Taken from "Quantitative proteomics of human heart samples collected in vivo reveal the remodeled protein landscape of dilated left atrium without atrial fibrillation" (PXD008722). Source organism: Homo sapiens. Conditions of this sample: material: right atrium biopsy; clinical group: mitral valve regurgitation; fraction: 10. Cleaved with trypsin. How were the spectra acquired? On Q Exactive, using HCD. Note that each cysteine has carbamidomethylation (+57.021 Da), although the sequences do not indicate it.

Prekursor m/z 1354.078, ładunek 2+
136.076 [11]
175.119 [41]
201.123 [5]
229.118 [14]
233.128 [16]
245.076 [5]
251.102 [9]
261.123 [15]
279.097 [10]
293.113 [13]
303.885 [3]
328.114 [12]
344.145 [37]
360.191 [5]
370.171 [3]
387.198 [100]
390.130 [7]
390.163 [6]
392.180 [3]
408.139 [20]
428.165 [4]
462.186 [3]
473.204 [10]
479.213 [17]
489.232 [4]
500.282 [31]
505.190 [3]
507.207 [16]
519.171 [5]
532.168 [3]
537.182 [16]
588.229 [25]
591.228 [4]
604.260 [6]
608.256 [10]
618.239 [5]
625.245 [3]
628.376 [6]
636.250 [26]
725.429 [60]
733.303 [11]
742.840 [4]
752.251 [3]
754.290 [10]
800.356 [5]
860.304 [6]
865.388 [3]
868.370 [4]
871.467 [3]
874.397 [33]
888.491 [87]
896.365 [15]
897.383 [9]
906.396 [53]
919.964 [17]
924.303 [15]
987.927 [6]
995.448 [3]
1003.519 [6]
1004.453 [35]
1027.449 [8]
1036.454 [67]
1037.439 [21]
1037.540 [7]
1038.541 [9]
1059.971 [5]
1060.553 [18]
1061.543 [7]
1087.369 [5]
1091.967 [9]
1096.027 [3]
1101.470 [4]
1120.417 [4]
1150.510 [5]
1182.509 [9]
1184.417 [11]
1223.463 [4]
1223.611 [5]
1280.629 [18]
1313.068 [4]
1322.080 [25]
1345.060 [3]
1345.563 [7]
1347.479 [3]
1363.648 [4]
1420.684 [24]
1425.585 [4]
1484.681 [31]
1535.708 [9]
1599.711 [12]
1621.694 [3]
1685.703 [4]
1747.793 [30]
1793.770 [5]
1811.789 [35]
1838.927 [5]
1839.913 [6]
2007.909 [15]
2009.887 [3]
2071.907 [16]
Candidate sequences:
1) VEDYEPYPDDGM[Oxidation]GYGDYPKLPDR, probability 0.99
Modified residues: oxidation on M12
Calculated monoisotopic mass: 2706.1432 Da
Protein match: NADH dehydrogenase [ubiquinone] 1 beta subcomplex subunit 8, mitochondrial (NDUFB8, O95169)
Taxon: Homo sapiens
Neutral mass: 2706.141 Da
Stretches of unproven order: V1-E2, P8-D9, G11-M12, Y14-G15, P21-D22
Peak identities: 175.119 = y1; 387.198 = y3; 500.282 = y4; 628.376 = y5; 725.429 = y6; 888.491 = y7; 1003.519 = y8; 1223.611 = y10; 1280.629 = y11; 1484.681 = y13; 742.840 = y13++; 1599.711 = y14; 800.356 = y14++; 1811.789 = y16; 906.396 = y16++; 987.927 = y17++; 2071.907 = y18; 1036.454 = y18++; 1182.509 = y20++; 229.118 = b2; 344.145 = b3; 507.207 = b4; 636.250 = b5; 733.303 = b6; 896.365 = b7; 1223.463 = b10; 370.171 = y3-NH3; 871.467 = y7-NH3; 1420.684 = y13-CH4SO; 1535.708 = y14-CH4SO; 1747.793 = y16-CH4SO; 1793.770 = y16-H2O; 874.397 = y16-CH4SO++; 2007.909 = y18-CH4SO; 1004.453 = y18-CH4SO++; 1027.449 = y18-H2O++; 1091.967 = y19-H2O++; 1150.510 = y20-CH4SO++; 618.239 = b5-H2O; 201.123 = a2; 479.213 = a4; 608.256 = a5; 868.370 = a7; 1322.080 = parent-CH4SO++; 1345.060 = parent-H2O++; 1345.563 = parent-NH3++; 233.128 = int PY-CO; 245.076 = int ED; 251.102 = int DY-CO; 261.123 = int PY; 279.097 = int DY; 293.113 = int YE; 328.114 = int PDD; 390.130 = int EDY-H2O; 390.163 = int YEP; 408.139 = int EDY; 473.204 = int PYPD; 505.190 = int DYEP; 532.168 = int PDDGM[Oxidation]; 537.182 = int EDYE; 588.229 = int PYPDD; 136.076 = imm Y